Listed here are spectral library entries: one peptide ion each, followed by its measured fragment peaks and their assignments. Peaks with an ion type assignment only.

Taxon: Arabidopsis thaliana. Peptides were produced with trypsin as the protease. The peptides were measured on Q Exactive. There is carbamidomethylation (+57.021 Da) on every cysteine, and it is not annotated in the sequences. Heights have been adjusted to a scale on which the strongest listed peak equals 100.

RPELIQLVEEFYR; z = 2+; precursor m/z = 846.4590
120.081 49 immonium F
136.076 59 immonium Y
157.108 11 y1-18
158.093 6 y1-17
175.119 52 y1
227.102 8 PE internal
243.133 3 EL internal
321.156 14 y2-17
485.251 16 y3
614.296 15 y4
837.453 18 precursor-18(2+)
837.950 100 precursor-17(2+)
850.515 13 b7
1078.627 8 b9
1083.555 2 y8
1196.617 11 y9
1207.666 15 b10
1309.723 14 y10
1438.754 5 y11
1535.795 32 y12
Est. probability: 0.99

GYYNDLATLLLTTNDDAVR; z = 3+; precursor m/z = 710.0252
173.091 6 AT internal
175.119 31 y1
187.144 8 TL-28 internal
193.097 42 a2
197.129 6 TL-18 internal
201.123 11 DL-28 internal
215.138 7 TL internal
221.092 4 b2
229.118 11 DL internal
230.077 9 ND internal
278.113 8 YN internal
343.160 10 NDL internal
345.225 38 y3
393.139 17 YND internal
460.254 34 y4
575.278 14 y5
672.292 3 y6-17
689.322 35 y6
790.371 47 y7
880.386 4 b8-18
891.417 100 y8
986.486 11 y9-18
1004.496 45 y9
1117.588 14 y10
Est. probability: 0.99